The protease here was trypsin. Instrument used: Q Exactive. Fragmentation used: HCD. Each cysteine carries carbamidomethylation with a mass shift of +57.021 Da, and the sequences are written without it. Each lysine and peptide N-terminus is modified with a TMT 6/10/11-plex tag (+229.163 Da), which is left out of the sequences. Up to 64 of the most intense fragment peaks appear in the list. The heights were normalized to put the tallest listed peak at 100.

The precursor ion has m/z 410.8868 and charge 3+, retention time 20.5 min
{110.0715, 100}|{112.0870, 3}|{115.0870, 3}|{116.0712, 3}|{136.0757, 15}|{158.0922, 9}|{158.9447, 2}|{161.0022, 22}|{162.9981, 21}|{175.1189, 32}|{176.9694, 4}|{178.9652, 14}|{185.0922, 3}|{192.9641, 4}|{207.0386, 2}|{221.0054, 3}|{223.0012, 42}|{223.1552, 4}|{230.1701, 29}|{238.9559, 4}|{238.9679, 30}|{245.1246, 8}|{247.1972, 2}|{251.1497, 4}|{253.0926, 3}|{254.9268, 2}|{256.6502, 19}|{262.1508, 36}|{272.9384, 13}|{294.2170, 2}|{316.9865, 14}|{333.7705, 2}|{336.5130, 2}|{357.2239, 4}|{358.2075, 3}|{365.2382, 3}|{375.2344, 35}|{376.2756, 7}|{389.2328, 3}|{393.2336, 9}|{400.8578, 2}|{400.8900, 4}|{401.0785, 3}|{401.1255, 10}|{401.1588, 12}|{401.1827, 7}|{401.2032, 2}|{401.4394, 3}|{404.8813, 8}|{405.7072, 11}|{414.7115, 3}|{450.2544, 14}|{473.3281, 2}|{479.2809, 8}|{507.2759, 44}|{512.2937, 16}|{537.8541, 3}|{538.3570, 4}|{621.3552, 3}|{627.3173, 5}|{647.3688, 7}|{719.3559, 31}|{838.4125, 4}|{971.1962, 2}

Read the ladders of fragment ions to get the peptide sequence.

From precursor m/z 410.8868 and charge 3+, the neutral mass comes to 1229.639 Da.

y ladder as read from the C-terminus, with water plus a proton (19.018) as the base:
y1 175.1189: +156.1011 = R
y2 262.1508: +87.0319 = S
y3 375.2344: +113.0836 = L/I
y4 512.2937: +137.0593 = H
y5 627.3173: +115.0236 = perhaps D
y ion 838.4125: +211.0952 = maybe N + P; order not shown
From the last y ion to the intact peptide (MH+): 392.23 = Y with the terminal +229.16

The b-ion series, read from the N-terminus, with a start of 1.007 (one proton):
b1 393.2336: +392.2263 = Y with the terminal +229.16
b2 450.2544: +57.0208 = G
b3 507.2759: +57.0215 = G
b5 719.3559: +212.0800 = maybe D + P; order not shown

Between the cleavages of b 507.2759 and y 627.3173, by the precursor mass: 97.06 = P

Partial sequence: YGGP[115.0236]HLSR. Each L may be isoleucine.

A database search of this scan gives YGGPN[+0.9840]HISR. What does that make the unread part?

N[+0.9840] weighs 115.027, for the gap of 115.0236.
The peptide's calculated mass is 1229.636 Da.

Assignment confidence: 99%
Assigned peaks:
| m/z | ion |
|---|---|
| 110.0715 | imm. H |
| 112.0870 | imm. R-NH3 |
| 136.0757 | imm. Y |
| 158.0922 | y1-NH3 |
| 175.1189 | y1 |
| 223.1552 | HI-CO internal |
| 230.1701 | tag ion |
| 245.1246 | y2-NH3 |
| 251.1497 | HI internal |
| 253.0926 | N[+0.9840]H internal |
| 256.6502 | y4^2 |
| 262.1508 | y2 |
| 357.2239 | y3-H2O |
| 358.2075 | y3-NH3 |
| 365.2382 | a1 |
| 375.2344 | y3 |
| 393.2336 | b1 |
| 404.8813 | p-H2O^3 |
| 450.2544 | b2 |
| 479.2809 | a3 |
| 507.2759 | b3 |
| 512.2937 | y4 |
| 627.3173 | y5 |
| 719.3559 | b5 |
| 838.4125 | y8 |